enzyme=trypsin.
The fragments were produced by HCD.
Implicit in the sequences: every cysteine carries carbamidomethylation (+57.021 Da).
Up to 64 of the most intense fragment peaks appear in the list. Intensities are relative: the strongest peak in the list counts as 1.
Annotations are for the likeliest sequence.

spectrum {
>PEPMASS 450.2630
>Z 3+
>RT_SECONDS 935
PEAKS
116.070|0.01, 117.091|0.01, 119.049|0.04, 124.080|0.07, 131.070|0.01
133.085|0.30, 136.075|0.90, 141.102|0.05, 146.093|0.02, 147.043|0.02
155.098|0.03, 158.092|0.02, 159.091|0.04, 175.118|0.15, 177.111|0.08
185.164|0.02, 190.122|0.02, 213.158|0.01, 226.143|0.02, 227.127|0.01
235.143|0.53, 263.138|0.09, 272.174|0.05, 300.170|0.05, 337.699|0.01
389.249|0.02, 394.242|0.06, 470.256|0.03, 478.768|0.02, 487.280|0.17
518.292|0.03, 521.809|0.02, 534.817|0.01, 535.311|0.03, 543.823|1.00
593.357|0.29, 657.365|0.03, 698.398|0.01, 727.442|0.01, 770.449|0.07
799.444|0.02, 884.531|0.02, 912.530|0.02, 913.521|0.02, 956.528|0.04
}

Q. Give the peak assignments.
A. 175.118 (y1 +R), 389.249 (y3 +TI), 518.292 (y4 +E), 337.699 (y5++ +R), 394.242 (y6++ +I), 487.280 (y7++ +W), 543.823 (y8++ +L), 593.357 (y9++ +V), 263.138 (b2 +YV), 158.092 (y1-NH3), 770.449 (y6-NH3), 956.528 (y7-NH3), 478.768 (y7-NH3++), 534.817 (y8-H2O++), 535.311 (y8-NH3++), 235.143 (a2), 185.164 (int VL-CO), 213.158 (int VL), 272.174 (int LW-CO), 300.170 (int LW), 136.075 (imm Y), 159.091 (imm W)

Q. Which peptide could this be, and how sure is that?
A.
1. YVLWIRETIR - secure

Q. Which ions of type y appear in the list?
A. y1, y3, y4, y5, y6, y7, y8 and y9.

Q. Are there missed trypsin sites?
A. It contains 1, located after R6.

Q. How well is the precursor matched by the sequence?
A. Expected m/z 450.2627; deviation +0.6 ppm.